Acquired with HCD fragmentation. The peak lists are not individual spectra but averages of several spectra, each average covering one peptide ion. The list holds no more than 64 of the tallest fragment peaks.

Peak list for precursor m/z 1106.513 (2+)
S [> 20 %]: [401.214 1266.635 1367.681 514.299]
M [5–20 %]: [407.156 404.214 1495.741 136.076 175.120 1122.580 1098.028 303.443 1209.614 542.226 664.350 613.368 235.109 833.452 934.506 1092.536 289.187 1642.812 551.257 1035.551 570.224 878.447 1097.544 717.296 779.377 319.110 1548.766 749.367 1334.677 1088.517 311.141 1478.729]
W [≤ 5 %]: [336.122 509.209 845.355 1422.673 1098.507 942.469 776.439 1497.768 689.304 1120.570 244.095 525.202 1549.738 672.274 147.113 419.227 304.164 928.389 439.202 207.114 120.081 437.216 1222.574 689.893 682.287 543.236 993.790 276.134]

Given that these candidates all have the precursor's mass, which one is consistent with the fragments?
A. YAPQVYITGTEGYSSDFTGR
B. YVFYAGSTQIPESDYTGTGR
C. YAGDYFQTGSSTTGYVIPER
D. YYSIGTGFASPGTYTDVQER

YAGDYFQTGSSTTGYVIPER, option C. b and y ions that find a matching peak: 3 for A, 1 for B, 20 for C and 2 for D.

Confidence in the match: 99%
Interpreted peaks:
| m/z | ion |
|---|---|
| 175.120 | y1 +R |
| 304.164 | y2 +E |
| 401.214 | y3 +P |
| 514.299 | y4 +I |
| 613.368 | y5 +V |
| 776.439 | y6 +Y |
| 833.452 | y7 +G |
| 934.506 | y8 +T |
| 1035.551 | y9 +T |
| 1122.580 | y10 +S |
| 1209.614 | y11 +S |
| 1266.635 | y12 +G |
| 1367.681 | y13 +T |
| 1495.741 | y14 +Q |
| 1642.812 | y15 +F |
| 235.109 | b2 +YA |
| 407.156 | b4 +GD |
| 570.224 | b5 +Y |
| 717.296 | b6 +F |
| 845.355 | b7 +Q |
| 1478.729 | y14-NH3 |
| 928.389 | b8-H2O |
| 207.114 | a2 |
| 542.226 | a5 |
| 689.304 | a6 |
| 244.095 | int(AGD) |
| 276.134 | int(FQ) |
| 311.141 | int(YF) |
| 336.122 | int(GDY) |
| 439.202 | int(YFQ) |
| 120.081 | Imm-F |
| 136.076 | Imm-Y |
| 543.236 | a5 iso1 |